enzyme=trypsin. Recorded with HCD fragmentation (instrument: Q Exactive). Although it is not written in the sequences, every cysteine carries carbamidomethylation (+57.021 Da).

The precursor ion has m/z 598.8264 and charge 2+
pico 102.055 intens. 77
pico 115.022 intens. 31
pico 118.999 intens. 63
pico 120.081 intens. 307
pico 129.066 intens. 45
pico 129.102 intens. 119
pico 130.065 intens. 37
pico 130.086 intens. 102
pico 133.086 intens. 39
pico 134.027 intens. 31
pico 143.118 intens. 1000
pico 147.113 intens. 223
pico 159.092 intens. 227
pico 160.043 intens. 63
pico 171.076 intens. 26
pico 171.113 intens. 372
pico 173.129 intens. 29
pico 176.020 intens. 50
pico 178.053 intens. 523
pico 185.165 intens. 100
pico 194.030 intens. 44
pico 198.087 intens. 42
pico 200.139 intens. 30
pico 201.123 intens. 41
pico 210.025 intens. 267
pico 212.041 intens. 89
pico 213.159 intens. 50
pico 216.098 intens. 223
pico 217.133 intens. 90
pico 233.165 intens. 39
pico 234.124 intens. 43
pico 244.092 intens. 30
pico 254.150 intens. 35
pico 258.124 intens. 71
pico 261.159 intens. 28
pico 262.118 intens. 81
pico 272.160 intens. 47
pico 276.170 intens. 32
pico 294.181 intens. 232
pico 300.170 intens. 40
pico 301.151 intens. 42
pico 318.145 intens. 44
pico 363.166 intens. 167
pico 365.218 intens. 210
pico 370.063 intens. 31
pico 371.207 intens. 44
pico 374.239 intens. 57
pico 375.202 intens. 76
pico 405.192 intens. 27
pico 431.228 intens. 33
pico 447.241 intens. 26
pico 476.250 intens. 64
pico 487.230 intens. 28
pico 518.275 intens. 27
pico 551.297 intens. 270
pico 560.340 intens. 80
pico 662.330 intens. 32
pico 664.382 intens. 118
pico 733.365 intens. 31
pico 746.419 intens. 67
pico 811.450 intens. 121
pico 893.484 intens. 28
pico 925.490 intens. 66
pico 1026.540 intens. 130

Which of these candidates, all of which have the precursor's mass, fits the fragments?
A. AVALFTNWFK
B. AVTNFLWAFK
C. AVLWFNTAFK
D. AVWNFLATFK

Answer: B

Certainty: high
Annotated peaks: 143.118 is a2+ | 171.113 is b2+ | 120.081 is immonium F | 551.297 is y4+ | 294.181 is y2+ | 159.092 is immonium W | 147.113 is y1+ | 216.098 is int(TN) | 365.218 is y3+ | 363.166 is int(TNF) | 1026.540 is y8+ | 811.450 is y6+ | 129.102 is y1-H2O+ | 664.382 is y5+ | 130.086 is y1-NH3+ | 262.118 is int(NF) | 375.202 is int(NFL) | 258.124 is int(WA) | 925.490 is y7+ | 476.250 is int(TNFL) | 272.160 is b3+ | 371.207 is int(LWA) | 234.124 is int(NF-CO) | 198.087 is int(TN-H2O) | 201.123 is int(VT) | 300.170 is int(LW) | 233.165 is int(FL-CO) | 254.150 is b3-H2O+ | 276.170 is y2-H2O+ | 173.129 is int(VT-CO) | 261.159 is int(FL) | 518.275 is int(FLWA) | 405.192 is int(WAF) | 447.241 is int(FLW)
Likely also present: VLFNEAEPFWSVNIK (3+, m/z 598.31): 213.159 is b2+ | 374.239 is y3+ | 560.340 is y5+ | 746.419 is y6+ | 893.484 is y7+